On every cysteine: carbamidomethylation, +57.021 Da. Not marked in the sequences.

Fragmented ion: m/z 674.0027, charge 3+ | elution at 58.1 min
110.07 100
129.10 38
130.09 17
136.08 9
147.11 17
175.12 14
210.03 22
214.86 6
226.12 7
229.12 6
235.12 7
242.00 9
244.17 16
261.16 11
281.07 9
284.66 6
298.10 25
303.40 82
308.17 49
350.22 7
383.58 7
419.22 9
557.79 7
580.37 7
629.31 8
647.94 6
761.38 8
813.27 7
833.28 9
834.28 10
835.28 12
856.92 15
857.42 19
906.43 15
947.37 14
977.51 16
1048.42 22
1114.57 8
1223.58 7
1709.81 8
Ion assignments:
147.11 y1
261.16 y2
419.22 y4
977.51 y9
1114.57 y10
557.79 y10^2
856.92 y15^2
308.17 b3
906.43 b8
129.10 y1-18
130.09 y1-17
235.12 internal HP
298.10 internal HC
110.07 immonium H
136.08 immonium Y
857.42 y15^2+i
Best candidate: LGHPNSYHHCTILASANK (confidence 90%)
Modified residues: only the fixed ones
Molecular formula: C87H134N28O26S
Share of listed intensity explained: 54%
Cleavages seen: 6 of 17
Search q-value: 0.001
Source protein: LD05679p (Lipt1, Q8SX78)
Location: 194-211
Organism: Drosophila melanogaster
Order not fixed by the main ion series: L1-H3, P4-H8, C10-A14, S15-A16

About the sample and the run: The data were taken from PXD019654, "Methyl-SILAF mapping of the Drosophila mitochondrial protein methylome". The sample material stems from Drosophila melanogaster. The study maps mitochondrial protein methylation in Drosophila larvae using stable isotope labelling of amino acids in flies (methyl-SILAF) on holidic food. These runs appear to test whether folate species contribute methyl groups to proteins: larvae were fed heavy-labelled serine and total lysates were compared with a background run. Digestion was done with trypsin. How were the ions fragmented? By HCD.